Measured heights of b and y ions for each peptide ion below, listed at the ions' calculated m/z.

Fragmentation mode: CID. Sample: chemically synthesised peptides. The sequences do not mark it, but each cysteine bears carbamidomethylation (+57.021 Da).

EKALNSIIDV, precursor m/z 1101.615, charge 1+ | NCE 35
442.266 | 4 b4
556.309 | 6 b5
643.341 | 6 b6
660.356 | 3 y6
756.425 | 34 b7
773.440 | 4 y7
844.477 | 3 y8
869.509 | 50 b8
972.572 | 7 y9
984.536 | 100 b9

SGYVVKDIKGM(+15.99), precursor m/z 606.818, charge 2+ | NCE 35
223.075 | 12 y2
290.144 | 2 y5++
308.124 | 55 b3
317.682 | 2 b6++
351.170 | 15 y3
354.191 | 5 y6++
403.726 | 6 y7++
407.193 | 44 b4
453.260 | 26 y8++
464.254 | 50 y4
495.785 | 4 b9++
506.261 | 29 b5
524.295 | 16 b10++
534.792 | 31 y9++
563.302 | 9 y10++
579.281 | 51 y5
634.356 | 4 b6
707.376 | 96 y6
749.383 | 56 b7
806.444 | 100 y7
862.467 | 40 b8
905.512 | 21 y8
990.562 | 22 b9
1047.583 | 8 b10

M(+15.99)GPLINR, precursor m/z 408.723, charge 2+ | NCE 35
175.119 | 17 y1
205.064 | 39 b2
289.162 | 92 y2
302.117 | 6 b3
306.695 | 81 y5++
335.206 | 5 y6++
402.246 | 97 y3
415.201 | 8 b4
515.330 | 15 y4
528.285 | 38 b5
612.383 | 100 y5
642.328 | 9 b6
669.404 | 23 y6

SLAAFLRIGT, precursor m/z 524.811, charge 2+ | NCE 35
177.087 | 7 y2
201.123 | 34 b2
272.160 | 63 b3
280.182 | 2 y5++
290.171 | 18 y3
343.198 | 45 b4
353.716 | 4 y6++
380.229 | 7 b7++
389.235 | 5 y7++
424.753 | 31 y8++
436.771 | 8 b8++
446.272 | 62 y4
465.282 | 41 b9++
481.295 | 22 y9++
490.266 | 45 b5
559.356 | 85 y5
603.350 | 34 b6
706.425 | 100 y6
759.451 | 75 b7
777.462 | 57 y7
848.499 | 76 y8
872.535 | 49 b8
929.557 | 23 b9

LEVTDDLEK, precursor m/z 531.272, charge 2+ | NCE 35
243.134 | 45 b2
342.202 | 9 b3
389.239 | 1 y3
410.208 | 2 y7++
443.250 | 3 b4
504.266 | 3 y4
558.277 | 1 b5
619.293 | 7 y5
673.304 | 1 b6
720.341 | 35 y6
819.409 | 100 y7
915.431 | 2 b8
948.452 | 4 y8

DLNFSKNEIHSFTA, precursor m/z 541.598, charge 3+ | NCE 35
191.103 | 1 y2
229.118 | 4 b2
343.161 | 1 b3
459.719 | 1 y8++
474.725 | 3 b8++
490.230 | 2 b4
523.767 | 3 y9++
567.283 | 3 y10++
599.796 | 2 b10++
640.817 | 5 y11++
675.346 | 1 y6
697.839 | 35 y12++
716.846 | 19 b12++
767.370 | 100 b13++